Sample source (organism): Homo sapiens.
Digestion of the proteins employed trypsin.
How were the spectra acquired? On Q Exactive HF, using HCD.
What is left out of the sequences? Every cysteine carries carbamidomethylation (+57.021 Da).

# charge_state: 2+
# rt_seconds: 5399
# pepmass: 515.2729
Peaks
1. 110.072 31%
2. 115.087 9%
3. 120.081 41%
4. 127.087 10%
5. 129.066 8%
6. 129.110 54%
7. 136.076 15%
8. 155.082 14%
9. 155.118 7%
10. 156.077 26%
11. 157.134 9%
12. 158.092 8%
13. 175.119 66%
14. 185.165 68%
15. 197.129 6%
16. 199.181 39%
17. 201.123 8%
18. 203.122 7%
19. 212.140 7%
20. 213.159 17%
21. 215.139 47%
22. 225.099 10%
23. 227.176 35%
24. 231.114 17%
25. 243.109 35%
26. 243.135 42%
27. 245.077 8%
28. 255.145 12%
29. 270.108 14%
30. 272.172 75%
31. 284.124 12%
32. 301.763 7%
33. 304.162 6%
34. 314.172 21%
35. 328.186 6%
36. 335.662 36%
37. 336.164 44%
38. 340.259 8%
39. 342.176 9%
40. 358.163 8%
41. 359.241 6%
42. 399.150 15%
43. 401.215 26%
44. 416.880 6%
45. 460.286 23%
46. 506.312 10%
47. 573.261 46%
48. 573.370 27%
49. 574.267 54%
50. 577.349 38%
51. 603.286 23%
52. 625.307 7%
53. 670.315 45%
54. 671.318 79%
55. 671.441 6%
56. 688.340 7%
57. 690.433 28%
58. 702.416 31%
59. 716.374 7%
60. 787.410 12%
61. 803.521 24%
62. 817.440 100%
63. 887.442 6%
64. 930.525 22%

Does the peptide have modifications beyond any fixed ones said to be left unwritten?
No.

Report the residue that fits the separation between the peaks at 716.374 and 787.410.
Peak-to-peak difference 71.036; matches alanine (A), residue mass 71.037.

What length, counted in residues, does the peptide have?
Peptide length = 10 residues.

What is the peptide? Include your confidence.
1) IEALGGFVSH (confidence 99%)

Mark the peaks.
110.07 = H immonium, 120.08 = F immonium, 156.08 = y1, 215.14 = a2, 225.10 = y2-H2O, 243.11 = y2, 243.14 = b2, 314.17 = b3, 342.18 = y3, 603.29 = y6, 716.37 = y7, 787.41 = y8

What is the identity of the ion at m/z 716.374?
The signal at m/z 716.374 corresponds to y7, namely the last 7 residues (LGGFVSH), charge 1+.

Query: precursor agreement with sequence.
Calculated m/z 515.2718 implies an error of +2.1 ppm.